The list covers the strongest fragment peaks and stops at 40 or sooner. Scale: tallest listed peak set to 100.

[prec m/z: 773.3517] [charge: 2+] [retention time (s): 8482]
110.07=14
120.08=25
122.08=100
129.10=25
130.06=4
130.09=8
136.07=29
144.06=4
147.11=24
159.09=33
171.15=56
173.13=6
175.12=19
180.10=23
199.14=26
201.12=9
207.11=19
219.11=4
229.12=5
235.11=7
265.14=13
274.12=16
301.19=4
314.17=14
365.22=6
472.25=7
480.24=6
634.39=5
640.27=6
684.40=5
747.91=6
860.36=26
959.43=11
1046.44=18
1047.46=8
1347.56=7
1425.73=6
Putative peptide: VVDWSVGYC[Carbamidomethyl]DFAK (very strong, 99%)
Precursor mass error: -5.2 ppm; Matched intensity: 55%; Bond coverage: 8 of 12
Peak labels: 171.15 a2, 159.09 imm(W), 136.07 imm(Y), 199.14 b2, 860.36 y7, 120.08 imm(F), 129.10 y1-18, 147.11 y1, 274.12 internal WS, 314.17 b3, 959.43 y8, 201.12 y2-17, 130.09 y1-17, 1347.56 y11, 480.24 y4, 365.22 y3, 640.27 y5, 219.11 internal FA

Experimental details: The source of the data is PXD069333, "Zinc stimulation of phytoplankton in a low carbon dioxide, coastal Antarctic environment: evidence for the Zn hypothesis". Experimental condition: organism: marine phytoplankton community (marine metagenome); material: seawater particulate biomass on GFF filter; setting: coastal Antarctic surface ocean, shipboard incubation; treatment: iron. The protein sample was treated with trypsin for digestion. Tandem mass spectra were obtained on Orbitrap Fusion.